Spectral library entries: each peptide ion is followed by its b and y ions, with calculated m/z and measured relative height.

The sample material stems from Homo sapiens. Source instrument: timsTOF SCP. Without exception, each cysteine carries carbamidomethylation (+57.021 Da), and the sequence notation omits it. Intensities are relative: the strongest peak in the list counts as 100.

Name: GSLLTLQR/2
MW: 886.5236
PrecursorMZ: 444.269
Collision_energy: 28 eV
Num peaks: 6
303.178 30 y2
371.229 32 b4
416.262 48 y3
517.309 100 y4
630.393 43 y5
743.477 44 y6

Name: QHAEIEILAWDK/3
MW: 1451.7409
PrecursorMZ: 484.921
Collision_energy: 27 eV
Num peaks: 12
262.140 7 y2
316.674 95 y5++
337.162 36 b3
448.219 65 y3
466.204 45 b4
519.256 100 y4
579.289 58 b5
632.340 67 y5
708.331 38 b6
745.424 39 y6
821.415 33 b7
874.467 73 y7

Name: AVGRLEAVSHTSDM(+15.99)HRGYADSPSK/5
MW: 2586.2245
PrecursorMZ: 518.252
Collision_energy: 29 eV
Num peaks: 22
234.145 13 y2
331.198 63 y3
418.230 81 y4
497.319 55 b5
510.783 89 b10++
533.257 81 y5
559.273 61 y10++
604.294 29 y6
604.823 20 b12++
626.362 83 b6
632.791 81 y11++
690.304 59 y12++
697.399 33 b7
733.820 47 y13++
784.344 50 y14++
796.468 51 b8
824.378 29 y8
852.873 100 y15++
883.500 47 b9
896.389 65 y16++
945.924 71 y17++
1466.633 23 y13

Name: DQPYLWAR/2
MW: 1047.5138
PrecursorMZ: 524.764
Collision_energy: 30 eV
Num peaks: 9
244.093 22 b2
246.156 42 y2
341.146 34 b3
432.235 38 y3
504.209 16 b4
545.319 31 y4
708.383 29 y5
803.372 16 b6
805.436 100 y6

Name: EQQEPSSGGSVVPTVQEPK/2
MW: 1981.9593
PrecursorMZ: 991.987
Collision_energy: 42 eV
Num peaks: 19
244.166 53 y2
386.167 35 b3
501.267 50 y4
515.210 100 b4
600.335 26 y5
699.294 34 b6
701.383 45 y6
786.326 53 b7
798.436 91 y7
843.348 31 b8
897.504 39 y8
900.369 59 b9
987.401 38 b10
996.572 41 y9
1086.470 35 b11
1140.626 23 y11
1185.538 34 b12
1197.647 41 y12
1468.764 13 y15

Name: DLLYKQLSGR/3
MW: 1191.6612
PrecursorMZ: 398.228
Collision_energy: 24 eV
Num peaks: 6
229.118 26 b2
381.213 27 b6++
426.240 36 y7++
481.271 5 b8++
482.782 100 y8++
539.324 31 y9++

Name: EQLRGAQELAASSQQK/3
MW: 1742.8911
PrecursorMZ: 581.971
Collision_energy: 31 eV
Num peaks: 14
392.209 96 b7++
456.730 95 b8++
490.262 41 y4
548.791 39 b10++
577.294 49 y5
584.315 100 b5
648.331 38 y6
655.352 59 b6
719.368 75 y7
743.902 72 y14++
783.411 59 b7
832.452 62 y8
912.453 13 b8
961.495 38 y9

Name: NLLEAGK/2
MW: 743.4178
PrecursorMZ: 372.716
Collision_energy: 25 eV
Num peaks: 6
228.134 85 b2
275.171 63 y3
341.218 74 b3
404.214 100 y4
517.298 92 y5
630.382 79 y6

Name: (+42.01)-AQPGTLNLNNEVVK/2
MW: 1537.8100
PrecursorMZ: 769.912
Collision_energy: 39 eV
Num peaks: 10
242.114 65 b2
339.166 90 b3
396.188 100 b4
588.335 71 y5
702.378 8 y6
815.462 50 y7
837.446 52 b8
929.505 70 y8
1042.589 71 y9
1297.711 76 y12